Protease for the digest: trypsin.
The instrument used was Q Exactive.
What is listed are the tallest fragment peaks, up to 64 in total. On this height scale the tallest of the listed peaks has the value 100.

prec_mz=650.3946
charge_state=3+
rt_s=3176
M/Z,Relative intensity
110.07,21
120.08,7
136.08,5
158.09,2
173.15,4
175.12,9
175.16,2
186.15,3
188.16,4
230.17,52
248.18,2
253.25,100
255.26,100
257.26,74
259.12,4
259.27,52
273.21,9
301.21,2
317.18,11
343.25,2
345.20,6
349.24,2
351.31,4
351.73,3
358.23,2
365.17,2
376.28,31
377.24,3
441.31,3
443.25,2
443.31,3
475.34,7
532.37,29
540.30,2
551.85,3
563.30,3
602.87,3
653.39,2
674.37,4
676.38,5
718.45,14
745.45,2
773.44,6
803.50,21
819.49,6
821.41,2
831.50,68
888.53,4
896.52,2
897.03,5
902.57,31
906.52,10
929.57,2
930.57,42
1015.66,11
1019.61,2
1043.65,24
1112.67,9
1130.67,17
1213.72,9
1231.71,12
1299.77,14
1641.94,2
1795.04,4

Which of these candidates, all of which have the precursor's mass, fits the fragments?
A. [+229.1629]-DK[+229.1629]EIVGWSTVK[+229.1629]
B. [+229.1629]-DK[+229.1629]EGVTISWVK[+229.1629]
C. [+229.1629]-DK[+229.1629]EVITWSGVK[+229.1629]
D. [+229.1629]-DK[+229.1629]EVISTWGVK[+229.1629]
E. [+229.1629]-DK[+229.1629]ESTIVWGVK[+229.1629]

D, i.e. [+229.1629]-DK[+229.1629]EVISTWGVK[+229.1629].

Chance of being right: 99%
Peak labels:
376.28: y1
475.34: y2
532.37: y3
718.45: y4
819.49: y5
906.52: y6
1019.61: y7
345.20: b1
351.73: b2^2
831.50: b3
930.57: b4
1043.65: b5
1130.67: b6
1112.67: b6-H2O
1213.72: b7-H2O
803.50: a3
902.57: a4
1015.66: a5
230.17: intact tag